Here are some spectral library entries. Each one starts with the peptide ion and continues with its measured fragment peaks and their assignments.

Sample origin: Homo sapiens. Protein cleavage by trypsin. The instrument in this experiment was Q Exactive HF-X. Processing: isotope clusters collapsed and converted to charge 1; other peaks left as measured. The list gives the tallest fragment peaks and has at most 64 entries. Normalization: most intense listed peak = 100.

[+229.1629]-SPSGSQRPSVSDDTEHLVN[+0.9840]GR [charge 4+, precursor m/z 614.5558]
[102.0552, 20] <Imm-E>
[110.0716, 100] <Imm-H>
[112.0872, 6] <Imm-R-NH3>
[145.0613, 6] <internal SG>
[156.1237, 6]
[158.0930, 7] <y1-NH3>
[159.1133, 6]
[173.1501, 6]
[175.1196, 24] <y1>
[223.1561, 8] <internal HL-CO>
[230.1711, 54] <whole tag>
[232.1413, 62] <y2>
[251.1513, 8] <internal HL>
[284.1253, 7]
[317.2034, 17] <b1>
[330.1421, 7] <y3-NH3>
[347.1685, 31] <y3>
[376.2767, 6]
[446.2372, 32] <y4>
[505.2745, 7]
[559.3221, 29] <y5>
[574.3776, 9]
[642.3343, 14]
[644.3102, 7]
[696.3818, 25] <y6>
[701.3678, 15]
[828.3972, 13]
[838.4279, 10]
[895.4491, 9]
[899.4363, 24]
[927.5004, 14]
[929.5015, 10] <b7>
[952.4711, 11]
[1011.5066, 7]
[1021.4931, 22] <y19^2+>
[1039.5033, 17]
[1052.7021, 23]
[1085.5372, 7]
[1120.5620, 11]
[1184.6621, 7] <a10>
[1195.5946, 14]
[1200.5637, 10]
[1212.6587, 6] <b10>
[1264.6124, 16]
[1341.7135, 10]
[1414.7177, 25] <b12>
[1529.7452, 54] <b13>
[1612.7795, 11] <b14-H2O>
[1630.7917, 13] <b14>
[1728.0861, 6]
[1731.8416, 29] <a15>
[1742.8287, 6]
[1750.1039, 19]
[1759.8359, 49] <b15>
[1843.0276, 7]
[1843.1370, 11]
[1843.2983, 8]
[1994.1720, 7]
[2080.1953, 7]
[2218.2573, 9]
[2220.2576, 13]
[2236.2791, 59]
[2375.3755, 21]
[2392.4014, 94]
Estimated confidence: 0.99

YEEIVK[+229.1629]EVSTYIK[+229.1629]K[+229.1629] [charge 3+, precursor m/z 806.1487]
[102.0551, 4] <Imm-E>
[110.0715, 12]
[120.0810, 13]
[136.0760, 30] <Imm-Y>
[155.1263, 4]
[156.1235, 4]
[158.1365, 3]
[169.0975, 4]
[173.1500, 7]
[175.1193, 8]
[175.1567, 3]
[176.1601, 4]
[183.1496, 6]
[186.1534, 4]
[188.1601, 3]
[211.1446, 3]
[230.1709, 82] <whole tag>
[248.1814, 9]
[259.0934, 4] <internal EE>
[265.1191, 20] <a2>
[293.1141, 33] <b2>
[304.1621, 6]
[313.2445, 4]
[376.2767, 26] <y1>
[386.2610, 3]
[422.1569, 34] <b3>
[487.3093, 4] <internal K[+229.1629]E>
[507.2462, 4] <a4>
[535.2415, 6] <b4>
[539.3406, 5]
[696.3429, 4]
[733.5363, 13] <y2>
[846.6193, 9] <y3>
[1009.6855, 10] <y4>
[1041.6442, 5]
[1110.7343, 9] <y5>
[1120.6104, 5] <b7>
[1121.6300, 4]
[1197.7653, 21] <y6>
[1219.6805, 4] <b8>
[1296.8333, 11] <y7>
[1425.8774, 12] <y8>
[1525.0176, 4]
[1626.0126, 4]
[1629.0193, 4]
[1663.0785, 5]
[1728.0854, 4]
[1783.1350, 14] <y9>
[1839.1637, 5]
[1882.2036, 7] <y10>
[1969.2224, 3]
[1987.2404, 3]
[1995.2885, 9] <y11>
[2060.1870, 3]
[2124.3323, 10] <y12>
[2185.3254, 3]
[2187.2764, 4]
[2202.3359, 3]
[2244.3069, 4]
[2253.3750, 6] <y13>
[2259.3142, 19]
[2261.3210, 41]
[2398.4268, 5]
[2416.4485, 100] <parent>
Estimated confidence: 0.99